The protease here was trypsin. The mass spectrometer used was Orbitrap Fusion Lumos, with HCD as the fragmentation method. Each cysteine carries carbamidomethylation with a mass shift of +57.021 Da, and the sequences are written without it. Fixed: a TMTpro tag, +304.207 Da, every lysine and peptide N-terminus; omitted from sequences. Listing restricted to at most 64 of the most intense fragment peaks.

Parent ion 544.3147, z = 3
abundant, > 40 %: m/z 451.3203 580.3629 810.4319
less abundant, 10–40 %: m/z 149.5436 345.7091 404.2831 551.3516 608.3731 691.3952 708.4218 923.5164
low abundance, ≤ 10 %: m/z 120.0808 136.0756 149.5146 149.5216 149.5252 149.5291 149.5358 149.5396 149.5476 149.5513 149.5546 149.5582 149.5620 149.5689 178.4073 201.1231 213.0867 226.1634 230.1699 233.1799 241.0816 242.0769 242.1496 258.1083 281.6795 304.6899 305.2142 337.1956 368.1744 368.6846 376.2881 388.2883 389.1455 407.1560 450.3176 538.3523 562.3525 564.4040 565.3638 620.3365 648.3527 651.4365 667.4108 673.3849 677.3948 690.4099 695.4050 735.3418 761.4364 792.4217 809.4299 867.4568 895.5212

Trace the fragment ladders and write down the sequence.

The precursor ion at m/z 544.3147 carries charge 3+, so its neutral mass is 1629.922 Da.

y ions: C-terminus first, starting mass water plus a proton (19.018):
y1 451.3203: +432.3025 = K(+304.21)
y2 580.3629: +129.0426 = E
y3 708.4218: +128.0589 = Q
Remaining mass between the last y ion and MH+: 922.51 = a gap (residues unknown)

b series, read from the N-terminus, beginning at a proton (1.007):
b1 404.2831: +403.2758 = V with the terminal +304.21
b2 551.3516: +147.0685 = F
b3 608.3731: +57.0215 = G
b4 695.4050: +87.0319 = S
b5 810.4319: +115.0269 = D
b6 923.5164: +113.0845 = L/I
What remains between the final b ion and the whole peptide (MH+, less water)? 689.40 = a gap (residues unknown)

Peptide: VFGSDLQEK | calculated mass: 1629.922 Da. The mass differences alone cannot distinguish L from I.

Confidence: 0.99
Annotation:
m/z 451.3203: y1
m/z 226.1634: y1(2+)
m/z 580.3629: y2
m/z 708.4218: y3
m/z 404.2831: b1
m/z 551.3516: b2
m/z 608.3731: b3
m/z 695.4050: b4
m/z 810.4319: b5
m/z 923.5164: b6
m/z 562.3525: y2-H2O
m/z 281.6795: y2-H2O(2+)
m/z 690.4099: y3-H2O
m/z 691.3952: y3-NH3
m/z 345.7091: y3-H2O(2+)
m/z 677.3948: b4-H2O
m/z 792.4217: b5-H2O
m/z 376.2881: a1
m/z 667.4108: a4
m/z 895.5212: a6
m/z 242.1496: int LQ
m/z 258.1083: int QE
m/z 407.1560: int FGSD
m/z 120.0808: F immonium
m/z 305.2142: intact tag